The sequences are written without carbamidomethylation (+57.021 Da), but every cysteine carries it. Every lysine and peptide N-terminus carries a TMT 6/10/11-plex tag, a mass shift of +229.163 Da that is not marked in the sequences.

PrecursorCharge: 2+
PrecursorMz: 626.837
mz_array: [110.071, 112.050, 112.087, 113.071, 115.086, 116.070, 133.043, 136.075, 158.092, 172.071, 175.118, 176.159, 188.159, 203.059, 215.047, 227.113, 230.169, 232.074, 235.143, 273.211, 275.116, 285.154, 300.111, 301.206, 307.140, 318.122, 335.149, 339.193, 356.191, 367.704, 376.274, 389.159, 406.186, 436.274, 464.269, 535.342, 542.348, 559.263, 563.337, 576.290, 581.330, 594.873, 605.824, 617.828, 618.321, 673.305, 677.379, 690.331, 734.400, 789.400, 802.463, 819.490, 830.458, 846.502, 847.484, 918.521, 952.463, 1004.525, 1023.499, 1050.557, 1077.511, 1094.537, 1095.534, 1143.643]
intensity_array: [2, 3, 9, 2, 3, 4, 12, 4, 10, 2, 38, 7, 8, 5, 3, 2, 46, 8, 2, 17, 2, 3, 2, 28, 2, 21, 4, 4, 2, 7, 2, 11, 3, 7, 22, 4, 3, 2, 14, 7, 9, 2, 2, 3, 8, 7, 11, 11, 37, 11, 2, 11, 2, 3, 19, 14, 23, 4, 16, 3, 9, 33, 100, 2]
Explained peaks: 112.087 [imm. R-NH3]; 133.043 [imm. C(cam)]; 136.075 [imm. Y]; 158.092 [y1-NH3]; 172.071 [internal NG]; 175.118 [y1]; 230.169 [tag ion]; 232.074 [internal AC]; 273.211 [a1]; 285.154 [internal NGL]; 301.206 [b1]; 318.122 [y2-NH3]; 335.149 [y2]; 356.191 [internal NGLA]; 389.159 [y3-NH3]; 406.186 [y3]; 436.274 [a2]; 464.269 [b2]; 535.342 [a3]; 559.263 [y5-NH3]; 563.337 [b3]; 576.290 [y5]; 617.828 [precursor-H2O²⁺]; 618.321 [precursor-NH3²⁺]; 673.305 [y6-NH3]; 677.379 [b4]; 690.331 [y6]; 734.400 [b5]; 789.400 [y7]; 819.490 [a6]; 830.458 [b6-NH3]; 847.484 [b6]; 918.521 [b7]; 952.463 [y8]
Peptide call: AYVNGLACR
Reliability: 0.99
Close rivals: -
PTMs: only the fixed ones
Chemical formula: C51[13C]4H90N15[15N]O15S
Calculated monoisotopic mass: 1251.6597 Da
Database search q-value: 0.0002
Source protein: Chitin-binding type-2 domain-containing protein (NEMVEDRAFT_v1g214761, A7SN02)
Protein positions: 242-250
Organism: Nematostella vectensis
Neutral mass: 1251.659 Da
Stretches of unproven order: none

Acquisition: The sample under study is from Nematostella vectensis. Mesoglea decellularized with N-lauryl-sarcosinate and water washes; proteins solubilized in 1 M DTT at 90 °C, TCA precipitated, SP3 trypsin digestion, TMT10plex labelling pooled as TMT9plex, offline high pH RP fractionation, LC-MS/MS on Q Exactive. Protease: trypsin. Acquisition was done on Q Exactive.